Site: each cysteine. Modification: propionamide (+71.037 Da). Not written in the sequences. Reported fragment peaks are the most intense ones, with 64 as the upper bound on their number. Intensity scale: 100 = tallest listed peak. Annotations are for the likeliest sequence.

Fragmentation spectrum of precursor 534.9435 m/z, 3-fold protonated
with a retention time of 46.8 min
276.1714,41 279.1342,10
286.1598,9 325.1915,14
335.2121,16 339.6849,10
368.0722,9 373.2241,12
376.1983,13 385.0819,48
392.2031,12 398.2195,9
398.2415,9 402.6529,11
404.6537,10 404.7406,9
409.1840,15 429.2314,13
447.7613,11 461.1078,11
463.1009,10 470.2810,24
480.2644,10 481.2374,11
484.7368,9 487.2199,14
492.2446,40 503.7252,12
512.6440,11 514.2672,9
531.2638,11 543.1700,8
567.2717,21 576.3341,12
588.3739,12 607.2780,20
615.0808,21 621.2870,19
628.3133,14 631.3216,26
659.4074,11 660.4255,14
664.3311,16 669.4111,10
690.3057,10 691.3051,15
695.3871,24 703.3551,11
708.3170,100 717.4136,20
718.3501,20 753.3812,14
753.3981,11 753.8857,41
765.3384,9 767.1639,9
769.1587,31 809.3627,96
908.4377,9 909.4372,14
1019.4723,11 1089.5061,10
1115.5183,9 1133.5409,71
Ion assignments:
276.1714  y2 +TR
492.2446  y4 +TD
621.2870  y5 +E
708.3170  y6 +S
809.3627  y7 +T
908.4377  y8 +V
1133.5409  y10 +PQ
567.2717  y10^2
631.3216  y11^2 +K
753.3812  y13^2 +PF
470.2810  b4
695.3871  b6 +PQ
664.3311  b12^2
690.3057  y6-H2O
1019.4723  y9-NH3
1115.5183  y10-H2O
339.6849  b6-NH3^2
373.2241  int PFK
Proposed sequence: PPFKPQVTSETDTR - 99%
Mods: none; Molecular formula: C70H111N19O24; Theoretical neutral mass: 1601.8049 Da; Explained intensity: 47%; Observed mass: 1601.809 Da; Specificity: one end was not made by the enzyme; Order not fixed by the main ion series: P2-F3, P5-Q6, T11-D12, T13-R14

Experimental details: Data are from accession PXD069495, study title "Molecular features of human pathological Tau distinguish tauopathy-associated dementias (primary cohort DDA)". Taxonomy: Homo sapiens. Sample conditions: material: cerebral cortex; clinical group: chronic traumatic encephalopathy; extract: sarkosyl-insoluble fraction. The sample was digested using trypsin. Spectra were acquired on timsTOF Pro.